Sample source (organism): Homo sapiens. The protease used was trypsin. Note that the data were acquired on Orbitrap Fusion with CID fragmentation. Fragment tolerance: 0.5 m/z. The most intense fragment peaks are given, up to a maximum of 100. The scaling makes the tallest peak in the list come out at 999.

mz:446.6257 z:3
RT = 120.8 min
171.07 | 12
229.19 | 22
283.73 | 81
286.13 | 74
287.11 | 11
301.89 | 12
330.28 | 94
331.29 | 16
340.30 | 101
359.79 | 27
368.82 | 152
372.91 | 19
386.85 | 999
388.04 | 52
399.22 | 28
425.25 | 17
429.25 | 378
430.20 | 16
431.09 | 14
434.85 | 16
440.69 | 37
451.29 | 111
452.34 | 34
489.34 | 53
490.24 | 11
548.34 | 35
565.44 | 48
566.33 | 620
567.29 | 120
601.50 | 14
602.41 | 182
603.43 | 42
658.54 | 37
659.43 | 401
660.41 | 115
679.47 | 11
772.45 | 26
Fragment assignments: y1 at 451.29, y2 at 566.33, y2²⁺ at 283.73, y3 at 679.47, y3²⁺ at 340.30, y4²⁺ at 368.82, b2 at 489.34, b3 at 602.41, b4 at 659.43, b4²⁺ at 330.28, b5 at 772.45, b5²⁺ at 386.85, y2-H2O at 548.34, y4-H2O²⁺ at 359.79, precursor-H2O³⁺ at 440.69, y1+i at 452.34, b2+i at 490.24, y2+i at 567.29, b3+i at 603.43, b4+i at 660.41
Rank 1: [TMTpro]-ALLGLDK[TMTpro], near certain, 99%
Mods: a TMTpro tag on the N-terminus and a TMTpro tag on K7
Theoretical neutral mass: 1336.8575 Da
Error: -1.7 ppm
Matched intensity: 81%
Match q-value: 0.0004
From protein: Rab11 family-interacting protein 1 (RAB11FIP1, Q6WKZ4)
Protein positions: 96-102
Protein's organism: Homo sapiens
Neutral mass: 1336.855 Da